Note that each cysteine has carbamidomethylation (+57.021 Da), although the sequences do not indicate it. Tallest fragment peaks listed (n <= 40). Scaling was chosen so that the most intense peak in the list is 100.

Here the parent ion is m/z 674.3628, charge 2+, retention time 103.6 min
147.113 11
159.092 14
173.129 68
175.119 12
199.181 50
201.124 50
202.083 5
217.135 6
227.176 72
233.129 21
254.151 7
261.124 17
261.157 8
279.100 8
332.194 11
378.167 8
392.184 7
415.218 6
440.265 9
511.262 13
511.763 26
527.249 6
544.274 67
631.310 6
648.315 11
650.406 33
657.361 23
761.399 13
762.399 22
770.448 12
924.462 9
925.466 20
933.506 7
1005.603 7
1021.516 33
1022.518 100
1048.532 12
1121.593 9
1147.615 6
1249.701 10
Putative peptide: SLVDYLLPDANK
How sure: 0.99
Alternatives: -
Modified residues: none | Chemical formula: C61H98N14O20 | Precursor mass error: +2.1 ppm | Intensity explained: 35% | Cleavages seen: 9 of 11 | Source protein: Coatomer subunit epsilon (COPE, D2Y4R6) | Protein's organism: Bombyx mori
Peak annotations:
- y1, 147.113
- y2, 261.157
- y3, 332.194
- y5, 544.274
- y6, 657.361
- y7, 770.448
- y8, 933.506
- y9, 1048.532
- b2, 201.124
- b4, 415.218
- y5-17, 527.249
- a2, 173.129
- internal VDY, 378.167
- internal DYL, 392.184
Probably co-isolated: LLVPYICEAIR/2 at m/z 673.88, with y1 175.119, b2 227.176, y5 648.315, y6 761.399, y7 924.462, y8 1021.516

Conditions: The specimen is from Bombyx mori. Experimental condition: material: whole animal; time: pupa, day 3 post-pupation; stage: pupa. The protein sample was treated with trypsin for digestion. Peptides were fragmented with HCD and the spectra were recorded on Orbitrap Exploris 480.